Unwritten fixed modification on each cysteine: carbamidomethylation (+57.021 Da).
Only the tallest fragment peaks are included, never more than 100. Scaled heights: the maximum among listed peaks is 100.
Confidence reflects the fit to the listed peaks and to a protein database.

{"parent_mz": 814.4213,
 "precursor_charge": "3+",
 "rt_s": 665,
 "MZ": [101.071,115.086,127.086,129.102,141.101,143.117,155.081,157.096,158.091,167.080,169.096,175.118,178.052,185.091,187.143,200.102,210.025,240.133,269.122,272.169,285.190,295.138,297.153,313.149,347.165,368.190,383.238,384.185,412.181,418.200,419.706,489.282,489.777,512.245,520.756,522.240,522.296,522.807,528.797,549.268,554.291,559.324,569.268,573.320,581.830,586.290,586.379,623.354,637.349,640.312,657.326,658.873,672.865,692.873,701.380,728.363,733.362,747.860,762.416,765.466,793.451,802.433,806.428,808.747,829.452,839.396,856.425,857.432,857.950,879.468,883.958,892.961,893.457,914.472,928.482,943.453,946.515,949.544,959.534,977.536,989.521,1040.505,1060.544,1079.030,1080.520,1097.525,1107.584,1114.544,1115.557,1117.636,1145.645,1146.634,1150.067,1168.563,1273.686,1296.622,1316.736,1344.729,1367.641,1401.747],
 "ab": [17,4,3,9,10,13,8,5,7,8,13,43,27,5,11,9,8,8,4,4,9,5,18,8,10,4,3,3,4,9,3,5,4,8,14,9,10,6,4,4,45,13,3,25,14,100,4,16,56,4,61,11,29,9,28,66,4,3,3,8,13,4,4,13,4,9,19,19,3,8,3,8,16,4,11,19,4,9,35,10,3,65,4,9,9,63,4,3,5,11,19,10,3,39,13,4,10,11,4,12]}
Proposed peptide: K[Methyl]AAPRPSAPSPAQAGPSQAAPAAGDR
Est. probability: 90%
PTMs: methylation on K1 | Calculated mass: 2440.2571 Da | Intensity explained: 76% | Bond coverage: 17 of 25 | Protein's organism: Streptomyces coelicolor | Neutral mass: 2440.242 Da | Residues the ladder does not order: P4-S10, P21-A22, G24-D25
Fragment ions: 101.071 [imm(Q)], 127.086 [internal GP-CO], 141.101 [internal AP-CO], 155.081 [internal GP], 157.096 [internal PS-CO], 158.091 [y1-NH3], 167.080 [internal PS-H2O], 169.096 [internal AP], 175.118 [y1], 185.091 [internal PS], 200.102 [internal AQ], 240.133 [internal AAP], 285.190 [b3], 295.138 [internal PSQ-H2O], 297.153 [internal PAQ], 313.149 [internal PSQ], 347.165 [y3], 368.190 [internal PAQA], 384.185 [internal SPAQ], 412.181 [internal PAAGD], 418.200 [y4], 419.706 [y9-H2O++], 489.282 [b10++], 512.245 [y11-NH3++], 520.756 [y11++], 528.797 [b11-H2O++], 549.268 [y12++], 569.268 [y6-NH3], 573.320 [b12++], 586.290 [y6], 637.349 [b13++], 657.326 [y7], 672.865 [b14++], 692.873 [b15-NH3++], 701.380 [b15++], 728.363 [y8], 808.747 [prec-NH3+++], 839.396 [y9-NH3], 856.425 [y9], 857.432 [y9 iso1], 883.958 [b19-H2O++], 892.961 [b19++], 893.457 [b19++ iso1], 928.482 [b20++], 943.453 [y10], 959.534 [b10-H2O], 977.536 [b10], 1040.505 [y11], 1079.030 [y23++], 1097.525 [y12], 1114.544 [y24++], 1117.636 [a12], 1145.645 [b12], 1150.067 [y25++], 1168.563 [y13], 1273.686 [b13], 1296.622 [y14], 1316.736 [a14], 1344.729 [b14], 1367.641 [y15], 1401.747 [b15]

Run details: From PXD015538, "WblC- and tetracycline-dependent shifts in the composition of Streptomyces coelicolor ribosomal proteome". Derived from Streptomyces coelicolor A3(2). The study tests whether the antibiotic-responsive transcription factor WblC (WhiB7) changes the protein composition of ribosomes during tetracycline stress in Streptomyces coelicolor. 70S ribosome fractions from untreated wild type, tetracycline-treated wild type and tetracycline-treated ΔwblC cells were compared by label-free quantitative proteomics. Sample details: strain: A3(2); material: 70S ribosome fraction; genotype: wild type; treatment: untreated. Digested with trypsin. Fragment spectra were generated by HCD and measured on Q Exactive.